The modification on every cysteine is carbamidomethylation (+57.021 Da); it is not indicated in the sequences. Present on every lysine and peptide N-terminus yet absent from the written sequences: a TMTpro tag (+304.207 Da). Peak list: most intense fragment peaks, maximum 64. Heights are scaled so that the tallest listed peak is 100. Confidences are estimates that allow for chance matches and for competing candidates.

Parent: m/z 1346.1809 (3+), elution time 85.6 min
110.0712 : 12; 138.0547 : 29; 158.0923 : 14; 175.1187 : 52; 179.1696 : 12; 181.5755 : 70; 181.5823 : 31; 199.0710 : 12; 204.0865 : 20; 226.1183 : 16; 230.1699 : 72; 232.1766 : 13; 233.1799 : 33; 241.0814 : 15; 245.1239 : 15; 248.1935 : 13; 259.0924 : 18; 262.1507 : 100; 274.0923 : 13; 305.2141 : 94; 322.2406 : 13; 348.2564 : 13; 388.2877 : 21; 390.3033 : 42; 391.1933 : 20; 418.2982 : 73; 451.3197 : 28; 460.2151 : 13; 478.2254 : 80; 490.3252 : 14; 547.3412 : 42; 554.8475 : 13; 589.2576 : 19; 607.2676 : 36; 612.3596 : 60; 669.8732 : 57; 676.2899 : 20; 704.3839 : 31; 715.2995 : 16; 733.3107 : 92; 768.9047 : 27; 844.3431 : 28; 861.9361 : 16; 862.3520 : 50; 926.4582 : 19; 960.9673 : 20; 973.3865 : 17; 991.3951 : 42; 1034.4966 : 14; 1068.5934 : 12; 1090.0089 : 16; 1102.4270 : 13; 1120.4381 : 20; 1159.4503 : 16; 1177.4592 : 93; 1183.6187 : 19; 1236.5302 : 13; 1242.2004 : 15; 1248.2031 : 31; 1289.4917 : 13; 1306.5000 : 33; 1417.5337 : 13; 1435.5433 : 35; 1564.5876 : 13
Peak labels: none
Proposed sequence: unknown
Neutral mass: 4035.521 Da

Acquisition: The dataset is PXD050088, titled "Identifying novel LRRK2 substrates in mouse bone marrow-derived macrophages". Organism: Mus musculus. The study asks how the Parkinson's disease-linked LRRK2 G2019S variant, and a kinase-dead D1994A mutant, change LRRK2 substrate phosphorylation in mouse bone marrow-derived macrophages after lysosomal damage. Wild-type and mutant macrophages, untreated or treated with LLOMe, were compared by TMTpro 16-plex proteomics and phosphoproteomics with four replicates per condition. Sample details: material: bone marrow-derived macrophages. Protease for the digest: trypsin. Acquisition: HCD on Orbitrap Eclipse.